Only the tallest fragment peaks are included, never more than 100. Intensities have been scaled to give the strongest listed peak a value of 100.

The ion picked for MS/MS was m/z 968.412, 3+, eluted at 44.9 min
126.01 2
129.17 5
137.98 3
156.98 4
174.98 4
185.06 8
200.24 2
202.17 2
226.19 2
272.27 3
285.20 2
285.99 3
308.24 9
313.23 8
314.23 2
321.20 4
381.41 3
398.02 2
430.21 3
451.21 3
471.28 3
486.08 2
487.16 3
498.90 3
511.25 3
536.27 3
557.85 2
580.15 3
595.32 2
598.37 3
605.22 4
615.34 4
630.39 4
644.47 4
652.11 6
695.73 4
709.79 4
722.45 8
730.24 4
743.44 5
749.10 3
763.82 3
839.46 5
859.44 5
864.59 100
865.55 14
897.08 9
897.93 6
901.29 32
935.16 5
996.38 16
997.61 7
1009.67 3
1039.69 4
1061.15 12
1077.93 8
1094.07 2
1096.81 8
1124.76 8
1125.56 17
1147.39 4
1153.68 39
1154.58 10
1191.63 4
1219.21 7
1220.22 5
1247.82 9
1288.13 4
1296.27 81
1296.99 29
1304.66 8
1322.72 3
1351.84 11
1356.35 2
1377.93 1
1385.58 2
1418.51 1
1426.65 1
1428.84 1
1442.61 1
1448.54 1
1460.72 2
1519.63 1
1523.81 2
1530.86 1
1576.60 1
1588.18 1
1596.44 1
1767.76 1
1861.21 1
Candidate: LAQPGMGGAEAEDEEDAEEDEDAAAARR, probability 0.99
PTMs: none
Molecular formula: C114H179N35O52S
Bonds covered: 14 of 27
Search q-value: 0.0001
Taxon: Mus musculus
Observed mass: 2902.214 Da
Order not shown by the fragments: L1-A2, G8-A9, A11-E15, D16-E18, E19-D20, A23-R27
Fragment ions:
y1 174.98
b2 185.06
a3 285.20
y6^2 308.24
b3 313.23
y8^2 430.21
y6 615.34
y13^2 709.79
y7 730.24
b15^2 743.44
y8 859.44
y25^3 864.59
b18^2 901.29
y18^2 996.38
y19^2 1061.15
y21^2 1124.76
y22^2 1153.68
y23^2 1219.21
y24^2 1247.82
y25^2 1296.27

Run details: Source species: Mus musculus. Brain subcellular fractionation gave CHAPS-solubilised synaptic membranes; co-IP used anti-CTNND2 or IgG cross-linked to protein G magnetic beads; on-bead trypsin/LysC digestion; C18 StageTip desalting; LC-MS/MS on an Orbitrap Fusion. The sample: strain: Swiss; material: brain synaptic membrane fraction; time: postnatal day 15. The peptides come from proteins digested with trypsin. Instrument and fragmentation method: Orbitrap Fusion, HCD. Low-resolution MS/MS; allow 0.5 m/z on fragment masses.